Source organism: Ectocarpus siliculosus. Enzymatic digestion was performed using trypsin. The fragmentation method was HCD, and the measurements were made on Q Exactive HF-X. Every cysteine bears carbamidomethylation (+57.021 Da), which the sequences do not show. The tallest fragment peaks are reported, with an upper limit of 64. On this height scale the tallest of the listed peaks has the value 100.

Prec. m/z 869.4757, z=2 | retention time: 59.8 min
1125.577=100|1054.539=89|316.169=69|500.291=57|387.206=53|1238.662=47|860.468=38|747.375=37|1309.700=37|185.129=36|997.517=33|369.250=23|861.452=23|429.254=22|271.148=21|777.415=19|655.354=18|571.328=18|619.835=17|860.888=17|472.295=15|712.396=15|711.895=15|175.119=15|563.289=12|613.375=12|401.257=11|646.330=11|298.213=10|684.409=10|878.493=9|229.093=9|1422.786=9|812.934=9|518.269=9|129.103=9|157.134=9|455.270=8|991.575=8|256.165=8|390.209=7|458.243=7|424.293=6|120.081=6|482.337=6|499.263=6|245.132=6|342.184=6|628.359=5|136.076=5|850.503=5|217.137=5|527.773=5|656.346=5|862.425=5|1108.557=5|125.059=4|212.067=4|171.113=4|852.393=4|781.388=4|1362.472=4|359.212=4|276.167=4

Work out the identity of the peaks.
175.119 y1
276.167 y2
390.209 y3
518.269 y4
646.330 y5
747.375 y6
860.468 y7
997.517 y8
499.263 y8^2
1054.539 y9
527.773 y9^2
1125.577 y10
563.289 y10^2
1238.662 y11
619.835 y11^2
1309.700 y12
655.354 y12^2
1422.786 y13
711.895 y13^2
777.415 y14^2
812.934 y15^2
185.129 b2
316.169 b3
429.254 b4
500.291 b5
613.375 b6
684.409 b7
878.493 b9
991.575 b10
1108.557 y10-NH3
157.134 a2
401.257 a4
472.295 a5
850.503 a9
217.137 internal-ML-CO
245.132 internal-ML
256.165 internal-AIA
298.213 internal-LAI
369.250 internal-LAIA
387.206 internal-AMLA
712.396 y13^2 13C

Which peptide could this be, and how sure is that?
- IAMLAIAGHLTQQNTR, probability 99%

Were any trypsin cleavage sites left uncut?
No site was missed.

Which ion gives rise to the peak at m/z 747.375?
Ion y6 is the peak at m/z 747.375: the last 6 residues (TQQNTR), charge 1+.

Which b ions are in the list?
b2, b3, b4, b5, b6, b7, b9 and b10.

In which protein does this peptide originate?
Light harvesting complex protein (LHCP48, D8LNK6), residues 82 to 97 (other genes whose proteins hold it: 13).